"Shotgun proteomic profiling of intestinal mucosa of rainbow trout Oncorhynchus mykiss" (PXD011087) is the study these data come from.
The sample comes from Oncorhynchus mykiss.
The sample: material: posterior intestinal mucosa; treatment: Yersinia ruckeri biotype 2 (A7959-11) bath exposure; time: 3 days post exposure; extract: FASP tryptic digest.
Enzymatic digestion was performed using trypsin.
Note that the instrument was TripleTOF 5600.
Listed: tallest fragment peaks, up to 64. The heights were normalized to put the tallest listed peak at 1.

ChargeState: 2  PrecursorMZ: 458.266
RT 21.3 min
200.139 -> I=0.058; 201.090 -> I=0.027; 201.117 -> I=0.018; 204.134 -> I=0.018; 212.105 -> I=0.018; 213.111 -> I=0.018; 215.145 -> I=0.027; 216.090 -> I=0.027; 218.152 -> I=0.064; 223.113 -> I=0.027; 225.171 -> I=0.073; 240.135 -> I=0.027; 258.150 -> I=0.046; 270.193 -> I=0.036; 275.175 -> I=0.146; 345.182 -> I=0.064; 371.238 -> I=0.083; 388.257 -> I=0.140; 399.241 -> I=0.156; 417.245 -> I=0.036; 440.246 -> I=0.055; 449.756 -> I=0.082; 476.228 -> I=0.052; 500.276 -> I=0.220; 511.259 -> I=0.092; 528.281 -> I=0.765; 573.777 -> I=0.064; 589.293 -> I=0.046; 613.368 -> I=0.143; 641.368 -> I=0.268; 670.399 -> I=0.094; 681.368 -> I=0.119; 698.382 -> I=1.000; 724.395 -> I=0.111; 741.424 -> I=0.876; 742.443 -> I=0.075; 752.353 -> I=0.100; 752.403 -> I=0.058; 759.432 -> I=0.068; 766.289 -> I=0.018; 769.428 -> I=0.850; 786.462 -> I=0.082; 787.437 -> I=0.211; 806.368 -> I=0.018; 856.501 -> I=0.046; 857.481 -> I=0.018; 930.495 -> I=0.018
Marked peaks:
218.152  y2 +AK
275.175  y3 +G
388.257  y4 +L
759.432  y7 +LEE
270.193  b2 +RL
399.241  b3 +E
528.281  b4 +E
641.368  b5 +L
698.382  b6 +G
769.428  b7 +A
200.139  y2-H2O
258.150  y3-NH3
500.276  y5-NH3
741.424  y7-H2O
511.259  b4-NH3
681.368  b6-NH3
752.403  b7-NH3
371.238  a3
613.368  a5
670.399  a6
449.756  p-NH3++
Hits:
1) RLEELGAK, 0.99
Calculated mass: 914.5185 Da; Cleavages seen: 7 of 7; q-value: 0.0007; Neutral mass: 914.517 Da; Order not shown by the fragments: none